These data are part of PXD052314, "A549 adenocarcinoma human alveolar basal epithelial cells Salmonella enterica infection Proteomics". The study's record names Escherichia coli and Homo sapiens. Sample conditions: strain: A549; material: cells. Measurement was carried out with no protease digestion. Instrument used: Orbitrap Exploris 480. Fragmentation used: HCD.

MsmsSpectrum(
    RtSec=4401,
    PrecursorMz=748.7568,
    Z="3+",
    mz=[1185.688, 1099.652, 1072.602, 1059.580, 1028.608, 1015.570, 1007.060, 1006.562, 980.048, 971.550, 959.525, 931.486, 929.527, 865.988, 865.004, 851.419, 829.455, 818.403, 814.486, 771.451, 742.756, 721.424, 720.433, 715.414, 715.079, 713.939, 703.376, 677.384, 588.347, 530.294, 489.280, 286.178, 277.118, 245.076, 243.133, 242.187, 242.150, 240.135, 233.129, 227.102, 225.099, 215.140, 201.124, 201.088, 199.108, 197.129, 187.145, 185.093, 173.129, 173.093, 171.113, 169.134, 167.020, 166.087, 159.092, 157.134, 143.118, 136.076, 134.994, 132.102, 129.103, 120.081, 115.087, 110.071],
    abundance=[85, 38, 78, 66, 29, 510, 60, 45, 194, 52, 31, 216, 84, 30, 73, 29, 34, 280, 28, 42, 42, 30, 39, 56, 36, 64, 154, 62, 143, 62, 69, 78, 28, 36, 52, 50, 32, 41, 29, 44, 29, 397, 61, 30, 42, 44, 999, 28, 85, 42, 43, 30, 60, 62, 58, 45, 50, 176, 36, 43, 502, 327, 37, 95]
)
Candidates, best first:
- TLATETVRSILKIDDVVNTR (0.99)
PTMs: none; Calculated mass: 2243.2485 Da; Error: +0.0 ppm; Matched intensity: 65%; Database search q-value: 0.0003; From protein: T-complex protein 1 subunit delta (CCT4, P50991); Position in protein: 520-539; Species: Homo sapiens
Identified fragments: 187.15 [a2]; 1015.57 [y18++]; 215.14 [b2]; 818.40 [y7]; 931.49 [y8]; 980.05 [y17++]; 703.38 [y6]; 588.35 [y5]; 173.13 [TV-CO internal]; 1185.69 [b11]; 929.53 [y16++]; 286.18 [b3]; 1072.60 [b10]; 865.00 [y15++]; 489.28 [y4]; 1059.58 [y9]; 713.94 [b13++]; 677.38 [y18+++]; 530.29 [y9++]; 201.12 [TV internal]; 1007.06 [y18-NH3++]; 715.41 [y19+++ iso1]; 242.19 [LK internal]; 1006.56 [y18-H2O++]; 197.13 [b2-H2O]; 742.76 [precursor-H2O+++]; 173.09 [AT internal]; 771.45 [b14++]; 715.08 [y19+++]; 959.53 [b9]; 814.49 [y14++]